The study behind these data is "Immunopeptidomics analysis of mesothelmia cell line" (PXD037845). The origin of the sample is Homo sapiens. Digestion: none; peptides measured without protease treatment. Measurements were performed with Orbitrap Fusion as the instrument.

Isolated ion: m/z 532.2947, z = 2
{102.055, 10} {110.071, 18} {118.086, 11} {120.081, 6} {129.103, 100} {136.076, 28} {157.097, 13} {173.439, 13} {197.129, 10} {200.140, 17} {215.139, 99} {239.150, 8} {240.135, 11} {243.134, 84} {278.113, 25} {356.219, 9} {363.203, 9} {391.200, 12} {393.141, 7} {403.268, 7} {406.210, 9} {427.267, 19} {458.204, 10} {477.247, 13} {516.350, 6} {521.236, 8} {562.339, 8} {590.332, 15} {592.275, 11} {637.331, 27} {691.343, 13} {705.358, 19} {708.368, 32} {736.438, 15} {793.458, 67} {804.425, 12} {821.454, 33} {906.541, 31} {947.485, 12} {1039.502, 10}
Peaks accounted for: 215.139 a2, 243.134 b2, 821.454 y7, 708.368 y6, 136.076 imm(Y), 637.331 y5, 278.113 NY internal, 427.267 IAKN internal, 200.140 AK internal, 691.343 y6-NH3, 477.247 AKNY internal, 804.425 y7-NH3, 118.086 y1, 102.055 imm(E), 356.219 b3, 406.210 KNY internal
Proposed peptides:
1) IEIAKNYNV | 0.99
Modified residues: none | Molecular formula: C48H78N12O15 | Calculated monoisotopic mass: 1062.5710 Da | Error: +3.7 ppm | Share of listed intensity explained: 51% | Cleavages seen: 4 of 8 | Taxon: Homo sapiens | Neutral mass: 1062.575 Da | Order not shown by the fragments: I1-E2, K5-N8
Likely also present: GVLGGYIQKK (2+, m/z 531.82): 157.097 b2, 403.268 y3, 516.350 y4, 736.438 y6, 793.458 y7, 906.541 y8